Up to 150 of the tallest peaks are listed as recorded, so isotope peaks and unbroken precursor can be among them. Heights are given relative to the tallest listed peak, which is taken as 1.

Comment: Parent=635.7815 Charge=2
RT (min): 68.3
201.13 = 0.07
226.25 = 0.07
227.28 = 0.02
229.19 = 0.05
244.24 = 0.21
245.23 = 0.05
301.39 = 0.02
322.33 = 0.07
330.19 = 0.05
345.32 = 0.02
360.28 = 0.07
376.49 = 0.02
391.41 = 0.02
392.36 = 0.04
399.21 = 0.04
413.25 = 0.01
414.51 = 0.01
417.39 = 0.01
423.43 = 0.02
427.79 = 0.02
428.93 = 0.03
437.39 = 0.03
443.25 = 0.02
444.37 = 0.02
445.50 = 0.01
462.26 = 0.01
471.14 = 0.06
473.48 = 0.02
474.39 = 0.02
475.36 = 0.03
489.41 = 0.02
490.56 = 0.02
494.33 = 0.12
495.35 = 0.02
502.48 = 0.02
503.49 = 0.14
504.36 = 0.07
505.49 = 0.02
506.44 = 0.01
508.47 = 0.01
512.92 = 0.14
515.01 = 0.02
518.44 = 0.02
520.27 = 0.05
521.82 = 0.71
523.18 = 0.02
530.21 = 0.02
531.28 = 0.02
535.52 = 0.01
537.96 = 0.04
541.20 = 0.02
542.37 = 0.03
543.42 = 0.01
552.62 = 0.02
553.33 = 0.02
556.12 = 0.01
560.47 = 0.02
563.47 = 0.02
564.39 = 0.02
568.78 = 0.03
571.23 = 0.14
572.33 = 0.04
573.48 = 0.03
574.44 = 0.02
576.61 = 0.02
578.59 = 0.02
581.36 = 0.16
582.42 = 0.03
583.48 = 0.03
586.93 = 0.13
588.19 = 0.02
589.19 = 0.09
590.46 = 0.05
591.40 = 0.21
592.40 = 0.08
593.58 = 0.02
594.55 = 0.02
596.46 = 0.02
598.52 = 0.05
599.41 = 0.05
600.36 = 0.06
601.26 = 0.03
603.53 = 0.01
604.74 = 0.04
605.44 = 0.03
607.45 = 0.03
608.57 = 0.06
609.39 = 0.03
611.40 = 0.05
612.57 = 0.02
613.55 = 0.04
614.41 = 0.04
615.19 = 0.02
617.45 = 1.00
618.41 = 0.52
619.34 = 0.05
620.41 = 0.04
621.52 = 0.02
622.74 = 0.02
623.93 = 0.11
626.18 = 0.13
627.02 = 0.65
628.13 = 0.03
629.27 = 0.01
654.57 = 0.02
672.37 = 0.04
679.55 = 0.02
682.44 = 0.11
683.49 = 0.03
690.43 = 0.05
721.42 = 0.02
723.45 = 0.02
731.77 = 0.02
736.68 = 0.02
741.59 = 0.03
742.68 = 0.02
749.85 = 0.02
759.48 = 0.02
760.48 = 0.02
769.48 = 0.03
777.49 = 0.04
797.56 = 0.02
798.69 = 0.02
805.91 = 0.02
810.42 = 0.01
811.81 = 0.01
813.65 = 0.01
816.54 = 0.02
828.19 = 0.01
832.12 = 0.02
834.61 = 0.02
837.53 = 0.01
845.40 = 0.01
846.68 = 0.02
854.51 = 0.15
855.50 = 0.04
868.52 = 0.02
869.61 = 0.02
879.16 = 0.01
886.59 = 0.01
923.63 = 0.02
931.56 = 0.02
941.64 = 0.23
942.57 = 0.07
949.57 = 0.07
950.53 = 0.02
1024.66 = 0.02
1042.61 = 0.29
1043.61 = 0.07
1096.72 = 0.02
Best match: DITSD(+57.02)TSGDFR
Match confidence: likely, 75%
Peak identities: [(229.19, "b2"), (322.33, "y2"), (437.39, "y3"), (494.33, "y4"), (495.35, "y4 isotope"), (512.92, "y9-H2O++"), (521.82, "y9++"), (571.23, "b5-H2O"), (572.33, "b5-H2O isotope"), (581.36, "y5"), (582.42, "y5 isotope"), (627.02, "prec-H2O++"), (672.37, "b6-H2O"), (682.44, "y6"), (683.49, "y6 isotope"), (690.43, "b6"), (759.48, "b7-H2O"), (777.49, "b7"), (816.54, "b8-H2O"), (854.51, "y7"), (855.50, "y7 isotope"), (941.64, "y8"), (942.57, "y8 isotope"), (949.57, "b9"), (950.53, "b9 isotope"), (1042.61, "y9"), (1043.61, "y9 isotope"), (1096.72, "b10")]

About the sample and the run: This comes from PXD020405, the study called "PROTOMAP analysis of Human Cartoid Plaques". This one is from Homo sapiens. Recorded for this sample: material: carotid atherosclerotic plaque tissue; clinical group: carotid atherosclerosis; method: SDS-PAGE in-gel tryptic digest, label-free LC-MS/MS; fraction: gel band 14. The digest was prepared with trypsin. Fragmentation: CID. Fragment masses are of low resolution, good to about 0.5 m/z.